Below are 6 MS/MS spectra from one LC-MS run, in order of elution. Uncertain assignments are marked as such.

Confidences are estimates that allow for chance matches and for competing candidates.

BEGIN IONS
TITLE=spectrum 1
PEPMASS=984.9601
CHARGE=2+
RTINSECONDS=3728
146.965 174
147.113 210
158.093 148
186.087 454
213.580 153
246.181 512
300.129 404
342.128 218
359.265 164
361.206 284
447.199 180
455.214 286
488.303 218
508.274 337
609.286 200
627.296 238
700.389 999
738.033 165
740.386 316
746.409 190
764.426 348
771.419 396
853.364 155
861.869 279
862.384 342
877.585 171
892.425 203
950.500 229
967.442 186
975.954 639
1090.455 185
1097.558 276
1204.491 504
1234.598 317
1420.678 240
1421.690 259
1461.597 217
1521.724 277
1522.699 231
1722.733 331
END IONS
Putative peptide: NANFTGEHFADQKFDVK with an M+1 precursor, probability 90%
Calculated mass: 1966.9173 Da | Source protein: Quinol oxidase subunit 2 (BATR1942_17005, A0ABM5M2A7) | Precursor neutral mass: 1967.906 Da (M+1 peak)
Peak identities:
ion	m/z
y1	147.113
a2	158.093
b2	186.087
y2	246.181
b3	300.129
y3	361.206
b4	447.199
y4	508.274
y6-H2O	746.409
y6	764.426
b8-H2O	853.364
b15 2+	861.869
y8	950.500
p-NH3 2+	975.954
y9	1097.558
b11	1204.491
y10	1234.598
y12	1420.678
y12 M+1	1421.690
y13	1521.724
b15	1722.733

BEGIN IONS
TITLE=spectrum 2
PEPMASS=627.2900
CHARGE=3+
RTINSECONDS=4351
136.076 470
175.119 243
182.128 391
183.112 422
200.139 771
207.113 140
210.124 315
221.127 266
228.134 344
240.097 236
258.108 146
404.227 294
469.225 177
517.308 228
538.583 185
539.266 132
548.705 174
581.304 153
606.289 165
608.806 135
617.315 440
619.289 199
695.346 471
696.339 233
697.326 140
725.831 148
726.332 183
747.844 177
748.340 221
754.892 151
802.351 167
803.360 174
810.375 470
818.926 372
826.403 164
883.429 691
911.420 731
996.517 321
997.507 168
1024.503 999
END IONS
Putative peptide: TFHTGGVAGDDITQGLPR with a calcium ion in place of two protons (+37.947 Da); the site is not settled, probability 35%; alternatively another sequence or form, probability 65%
Precursor neutral mass: 1878.848 Da
Peak identities:
ion	m/z
y1	175.119
a2	221.127
y8 2+	469.225
b11 2+	548.705
y14 2+	697.326
y15 2+	747.844
y15 2+ M+1	748.340

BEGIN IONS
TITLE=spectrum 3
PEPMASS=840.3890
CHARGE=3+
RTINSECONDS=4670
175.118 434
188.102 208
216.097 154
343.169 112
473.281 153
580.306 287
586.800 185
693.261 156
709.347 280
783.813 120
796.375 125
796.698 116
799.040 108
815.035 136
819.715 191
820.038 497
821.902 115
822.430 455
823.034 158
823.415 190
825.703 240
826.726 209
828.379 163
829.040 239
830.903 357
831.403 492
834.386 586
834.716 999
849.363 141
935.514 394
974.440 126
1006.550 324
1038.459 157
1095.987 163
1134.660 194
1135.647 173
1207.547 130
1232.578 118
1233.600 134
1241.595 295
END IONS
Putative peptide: NTLDKDNTENSDKALLEIYER, carrying a calcium ion in place of two protons (+37.947 Da) at an undetermined site, probability 90%
Source protein: DNA-directed RNA polymerase subunit beta (rpoB, A0ABM5M3Q1) | Precursor neutral mass: 2518.145 Da
Peak identities:
ion	m/z
y1	175.118
a2	188.102
b2	216.097
y4	580.306
b12 2+	693.261
y5	709.347
b14-H2O 2+	783.813
y6	822.430
p-H2O 3+	834.386
p-NH3 3+	834.716
b15 2+	849.363
y7	935.514
y8	1006.550
y18 2+	1095.987

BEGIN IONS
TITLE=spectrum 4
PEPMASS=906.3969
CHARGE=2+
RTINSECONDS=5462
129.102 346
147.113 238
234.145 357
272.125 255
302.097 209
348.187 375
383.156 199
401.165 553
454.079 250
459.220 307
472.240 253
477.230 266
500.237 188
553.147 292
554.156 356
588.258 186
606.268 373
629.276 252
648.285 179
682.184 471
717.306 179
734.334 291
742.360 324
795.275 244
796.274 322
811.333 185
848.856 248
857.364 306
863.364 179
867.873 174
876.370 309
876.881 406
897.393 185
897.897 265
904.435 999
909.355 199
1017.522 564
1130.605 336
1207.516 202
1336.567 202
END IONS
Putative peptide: VGDEVEIIGLQEENSK and an iron(III) ion in place of three protons (+52.911 Da), position not fixed by the fragments, probability 90%
Source protein: Elongation factor Tu (tuf, A0ABN3ZL50) | Precursor neutral mass: 1810.779 Da
Peak identities:
ion	m/z
a2	129.102
y1	147.113
y2	234.145
b3	272.125
y3	348.187
b4	454.079
y4-H2O	459.220
y4	477.230
internal LQEE	500.237
b5	553.147
y5-H2O	588.258
y5	606.268
b6	682.184
y6-NH3	717.306
y6	734.334
b7	795.275
p-H2O 2+	897.393
p-H2O 2+ M+1	897.897
y8	904.435
y9	1017.522
y10	1130.605

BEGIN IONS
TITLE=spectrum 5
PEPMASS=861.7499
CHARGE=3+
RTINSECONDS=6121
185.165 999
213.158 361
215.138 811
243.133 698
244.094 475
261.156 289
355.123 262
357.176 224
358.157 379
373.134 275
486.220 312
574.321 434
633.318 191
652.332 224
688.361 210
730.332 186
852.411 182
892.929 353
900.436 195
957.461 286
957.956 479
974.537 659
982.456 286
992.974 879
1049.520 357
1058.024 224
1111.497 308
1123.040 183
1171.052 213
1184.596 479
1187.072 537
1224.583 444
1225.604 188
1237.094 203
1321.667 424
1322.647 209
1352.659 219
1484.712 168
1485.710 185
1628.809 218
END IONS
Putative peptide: IEDQLAETAQYHGINTFYN[Deamidated]LNK, probability 80%; alternatively IEDQLAETAQYHGINTFYNLN[Deamidated]K, probability 10%
The site of the modification is ambiguous.
Source protein: Enolase (eno, A0ABN3ZFQ3) | Precursor neutral mass: 2582.228 Da
Peak identities (first sequence):
ion	m/z
a2	215.138
b2	243.133
internal DQ	244.094
y2	261.156
internal EDQ-H2O	355.123
internal DQL	357.176
b3	358.157
internal EDQ	373.134
b4	486.220
y5	652.332
b16 2+	892.929
b8	900.436
y16 2+	957.461
b17-NH3 2+	957.956
y17 2+	992.974
y18 2+	1049.520
y20 2+	1171.052
y10	1184.596
y11	1321.667
y12	1484.712
y12 M+1	1485.710

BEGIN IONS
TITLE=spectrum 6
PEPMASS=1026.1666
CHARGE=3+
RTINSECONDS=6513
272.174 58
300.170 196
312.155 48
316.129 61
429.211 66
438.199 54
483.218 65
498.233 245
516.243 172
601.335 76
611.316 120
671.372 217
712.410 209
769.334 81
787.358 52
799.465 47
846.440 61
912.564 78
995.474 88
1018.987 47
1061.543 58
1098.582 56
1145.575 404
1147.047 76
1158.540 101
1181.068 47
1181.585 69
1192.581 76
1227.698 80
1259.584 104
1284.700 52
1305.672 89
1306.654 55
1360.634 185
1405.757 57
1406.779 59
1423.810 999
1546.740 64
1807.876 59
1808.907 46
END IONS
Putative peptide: SGTLTHFKPDPAMFSVTTYNFETLSER, probability 60%; alternatively EGSVTAGNAPGVNDGAGAFVLMSEEKAAELGK, probability 15%; alternatively another sequence or form, probability 25%
Different peptides fit this precursor.
Precursor neutral mass: 3075.478 Da
Peak identities (first sequence):
ion	m/z
y8	995.474
y9	1158.540
b11	1181.585
y10	1259.584
y11	1360.634
y13	1546.740

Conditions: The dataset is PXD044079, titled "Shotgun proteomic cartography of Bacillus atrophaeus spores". Species of origin: Bacillus atrophaeus ATCC 9372. Sample conditions: strain: ATCC 9372; material: spores; extract: SDS-PAGE single band, trypsin digest. Proteolysis was carried out with trypsin. The peptides were measured on Q Exactive HF.